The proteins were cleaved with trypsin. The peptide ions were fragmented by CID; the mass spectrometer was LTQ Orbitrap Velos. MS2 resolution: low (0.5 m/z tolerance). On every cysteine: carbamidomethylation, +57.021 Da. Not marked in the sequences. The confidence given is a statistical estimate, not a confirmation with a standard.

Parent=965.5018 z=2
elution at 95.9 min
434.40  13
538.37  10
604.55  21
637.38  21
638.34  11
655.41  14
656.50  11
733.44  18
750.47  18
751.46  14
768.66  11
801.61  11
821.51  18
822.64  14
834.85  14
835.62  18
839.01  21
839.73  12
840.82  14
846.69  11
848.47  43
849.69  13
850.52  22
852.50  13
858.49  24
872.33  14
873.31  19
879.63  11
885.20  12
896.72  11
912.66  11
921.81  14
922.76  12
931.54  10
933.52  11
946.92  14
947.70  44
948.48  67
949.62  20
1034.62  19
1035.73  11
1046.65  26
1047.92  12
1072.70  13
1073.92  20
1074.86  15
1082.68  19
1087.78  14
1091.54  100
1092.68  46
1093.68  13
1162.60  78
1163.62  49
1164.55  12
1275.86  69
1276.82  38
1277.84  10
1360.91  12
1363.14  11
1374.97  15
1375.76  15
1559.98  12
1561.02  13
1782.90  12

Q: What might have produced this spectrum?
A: TLGVGQVIAGWDEGIAGMR 0.99

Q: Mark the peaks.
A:
* 434.40 = y4
* 538.37 = b6-H2O
* 637.38 = b7-H2O
* 655.41 = b7
* 733.44 = y7
* 750.47 = b8-H2O
* 768.66 = b8
* 821.51 = b9-H2O
* 848.47 = y8
* 858.49 = y17^2
* 879.63 = b10-NH3
* 896.72 = b10
* 1034.62 = y9
* 1035.73 = y9 isotope
* 1082.68 = b11
* 1091.54 = y10
* 1092.68 = y10 isotope
* 1162.60 = y11
* 1163.62 = y11 isotope
* 1275.86 = y12
* 1276.82 = y12 isotope
* 1559.98 = y15
* 1561.02 = y15 isotope

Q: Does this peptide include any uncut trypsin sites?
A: No missed cleavages.

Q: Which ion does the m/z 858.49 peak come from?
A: Peak m/z 858.49 -> y17^2: the last 17 residues (GVGQVIAGWDEGIAGMR), charge 2+.